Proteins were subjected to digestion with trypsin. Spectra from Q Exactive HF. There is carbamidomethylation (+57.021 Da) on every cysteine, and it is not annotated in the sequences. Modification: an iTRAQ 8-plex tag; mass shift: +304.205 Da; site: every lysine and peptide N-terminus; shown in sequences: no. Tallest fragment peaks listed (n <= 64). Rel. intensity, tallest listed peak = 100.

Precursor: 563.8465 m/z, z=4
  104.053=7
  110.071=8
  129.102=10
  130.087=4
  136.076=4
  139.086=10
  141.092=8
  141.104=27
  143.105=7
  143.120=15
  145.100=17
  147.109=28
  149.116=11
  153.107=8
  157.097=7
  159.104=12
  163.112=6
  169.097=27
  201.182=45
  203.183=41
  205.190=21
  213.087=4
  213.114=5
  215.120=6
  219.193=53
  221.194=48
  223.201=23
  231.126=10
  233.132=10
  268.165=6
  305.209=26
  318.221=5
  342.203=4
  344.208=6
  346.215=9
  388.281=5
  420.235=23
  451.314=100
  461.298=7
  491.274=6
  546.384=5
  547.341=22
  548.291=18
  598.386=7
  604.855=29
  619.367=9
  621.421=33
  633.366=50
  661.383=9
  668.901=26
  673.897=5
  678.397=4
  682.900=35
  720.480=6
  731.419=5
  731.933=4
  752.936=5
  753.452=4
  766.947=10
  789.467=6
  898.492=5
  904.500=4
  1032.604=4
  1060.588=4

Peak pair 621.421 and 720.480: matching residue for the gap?
gap=99.059; residue=valine (V); residue mass=99.068

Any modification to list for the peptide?
Affirmative: deamidation on N6.

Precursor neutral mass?
By the relation M = (m/z − 1.00728) × 4, M is 2251.357 Da.

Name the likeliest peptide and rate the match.
DAGLKN(deam)GVPAVGLK (near certain, 99%)

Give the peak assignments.
268.165,int(VPA)
305.209,tag ion
420.235,b1
451.314,y1
491.274,b2
546.384,y2-H2O
547.341,b5^2+
548.291,b3
604.855,b6^2+
621.421,y3
633.366,b7^2+
661.383,b4
673.897,b8-H2O^2+
682.900,b8^2+
720.480,y4
731.419,b9^2+
766.947,b10^2+

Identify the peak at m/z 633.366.
For m/z 633.366, the assignment is b7^2+: the first 7 residues (DAGLKNG), charge 2+.

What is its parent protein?
Coatomer subunit alpha (COPA, A0A452EPZ3), residues 989 to 1002 (other genes whose proteins hold it: 1).